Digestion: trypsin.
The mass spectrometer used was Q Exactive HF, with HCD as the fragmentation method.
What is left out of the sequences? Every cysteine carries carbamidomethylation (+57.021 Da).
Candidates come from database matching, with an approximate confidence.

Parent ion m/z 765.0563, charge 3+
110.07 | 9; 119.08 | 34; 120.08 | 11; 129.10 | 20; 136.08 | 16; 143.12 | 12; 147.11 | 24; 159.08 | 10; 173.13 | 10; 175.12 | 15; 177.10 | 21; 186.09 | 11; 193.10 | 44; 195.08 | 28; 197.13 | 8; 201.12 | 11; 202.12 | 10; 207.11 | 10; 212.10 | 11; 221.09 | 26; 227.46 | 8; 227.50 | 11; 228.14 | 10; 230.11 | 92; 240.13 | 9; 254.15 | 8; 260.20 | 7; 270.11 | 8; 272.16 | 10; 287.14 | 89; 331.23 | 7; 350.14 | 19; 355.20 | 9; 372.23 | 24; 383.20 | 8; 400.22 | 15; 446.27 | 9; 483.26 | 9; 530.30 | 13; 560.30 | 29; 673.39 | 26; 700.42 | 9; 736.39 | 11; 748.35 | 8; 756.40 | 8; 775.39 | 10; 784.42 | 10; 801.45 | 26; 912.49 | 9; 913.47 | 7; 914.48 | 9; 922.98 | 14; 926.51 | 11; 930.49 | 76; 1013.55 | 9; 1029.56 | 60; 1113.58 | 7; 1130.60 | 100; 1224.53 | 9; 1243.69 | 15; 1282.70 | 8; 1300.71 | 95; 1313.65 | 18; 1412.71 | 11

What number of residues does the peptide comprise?
A total of 22 residues.

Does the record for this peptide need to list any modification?
Nope.

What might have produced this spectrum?
* GYEVPVVHVNADSPEAVAQVGR - high, 99%

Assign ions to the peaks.
193.10 (a2+); 221.09 (b2+); 350.14 (b3+); 1313.65 (y13+); 136.08 (Imm-Y); 175.12 (y1+); 922.98 (y18++); 530.30 (y5+); 926.51 (y9+); 1412.71 (y14+); 775.39 (y15++); 1013.55 (y10+); 110.07 (Imm-H); 700.42 (y7+); 914.48 (y18-NH3++)

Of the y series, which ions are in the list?
y1, y5, y7, y9, y10, y13, y14, y15 and y18.

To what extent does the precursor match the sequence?
The computed m/z is 765.0572; the error is therefore -1.2 ppm.